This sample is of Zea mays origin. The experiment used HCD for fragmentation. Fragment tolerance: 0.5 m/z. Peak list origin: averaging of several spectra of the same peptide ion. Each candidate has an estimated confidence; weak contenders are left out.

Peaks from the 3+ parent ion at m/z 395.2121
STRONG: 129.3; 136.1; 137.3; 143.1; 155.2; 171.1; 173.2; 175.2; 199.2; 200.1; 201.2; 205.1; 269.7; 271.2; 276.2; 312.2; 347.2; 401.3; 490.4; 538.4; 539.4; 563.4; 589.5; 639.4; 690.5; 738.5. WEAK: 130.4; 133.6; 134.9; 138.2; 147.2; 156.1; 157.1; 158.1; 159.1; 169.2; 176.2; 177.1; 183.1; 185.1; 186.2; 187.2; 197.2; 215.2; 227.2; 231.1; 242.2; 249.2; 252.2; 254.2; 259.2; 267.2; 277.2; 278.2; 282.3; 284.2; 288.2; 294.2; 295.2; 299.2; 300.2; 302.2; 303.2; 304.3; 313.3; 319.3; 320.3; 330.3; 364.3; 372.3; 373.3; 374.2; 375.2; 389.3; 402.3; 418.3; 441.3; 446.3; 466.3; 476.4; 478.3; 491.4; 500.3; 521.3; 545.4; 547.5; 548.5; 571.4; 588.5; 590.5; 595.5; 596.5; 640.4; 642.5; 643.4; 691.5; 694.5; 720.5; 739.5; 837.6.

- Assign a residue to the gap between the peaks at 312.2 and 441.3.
  Gap: 129.1 | Match: glutamate (E) | Residue mass: 129.0

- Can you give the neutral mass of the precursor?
  Result 1182.614 Da; calc: (m/z − 1.00728) × 3.

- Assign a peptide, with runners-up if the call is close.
  FGAAVVTPEHR, 99%

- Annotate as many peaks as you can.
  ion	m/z
y1	175.2
a2	177.1
b2	205.1
y4++	269.7
b3	276.2
y2-H2O	294.2
y2-NH3	295.2
y2	312.2
a4	319.3
b4	347.2
b8++	372.3
precursor-H2O+++	389.3
y3	441.3
b5	446.3
y9++	490.4
y4-NH3	521.3
y4	538.4
y4 isotope	539.4
b6	545.4
y5	639.4
y5 isotope	640.4
y6	738.5
y6 isotope	739.5
y7	837.6

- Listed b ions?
  b2, b3, b4, b5, b6 and b8.